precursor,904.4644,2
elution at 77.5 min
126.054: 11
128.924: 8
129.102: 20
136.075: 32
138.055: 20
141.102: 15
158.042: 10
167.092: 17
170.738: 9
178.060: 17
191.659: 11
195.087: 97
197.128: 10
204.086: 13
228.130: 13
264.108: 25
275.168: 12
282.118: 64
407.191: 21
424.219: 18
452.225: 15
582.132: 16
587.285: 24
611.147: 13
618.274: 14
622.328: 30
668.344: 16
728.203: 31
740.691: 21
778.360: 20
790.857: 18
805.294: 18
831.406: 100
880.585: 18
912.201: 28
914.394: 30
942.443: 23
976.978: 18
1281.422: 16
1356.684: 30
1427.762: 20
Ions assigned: 831.41 y6, 195.09 b2, 282.12 b3, 136.08 imm. Y, 622.33 b7, 1356.68 y11, 264.11 b3-H2O, 587.29 y4, 942.44 y7-NH3, 407.19 y3-NH3, 129.10 y1-H2O, 424.22 y3, 167.09 a2, 452.23 b5
Match: GHSVAGIINQPFYNYK (prob. 90%)
Modified residues: none | Elemental formula: C84H122N22O23 | Monoisotopic mass: 1806.9053 Da | Intensity explained: 54% | Bonds covered: 7 of 15 | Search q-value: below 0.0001 | Source protein: 3'(2'),5'-bisphosphate nucleotidase 1 (MEDL_40143, A0A8S3TD23) | Species: Mytilus edulis | Neutral mass: 1806.914 Da | Order taken from the database: G1-H2, V4-A5, G6-I7, I8-Q10, P11-F12, N14-K16

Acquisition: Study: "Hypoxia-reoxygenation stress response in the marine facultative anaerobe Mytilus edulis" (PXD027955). The sample derives from Mytilus edulis. Sample details: material: digestive gland mitochondria; extract: phosphoprotein enrichment; treatment: normoxic control. Enzyme: trypsin. Instrument = Q Exactive.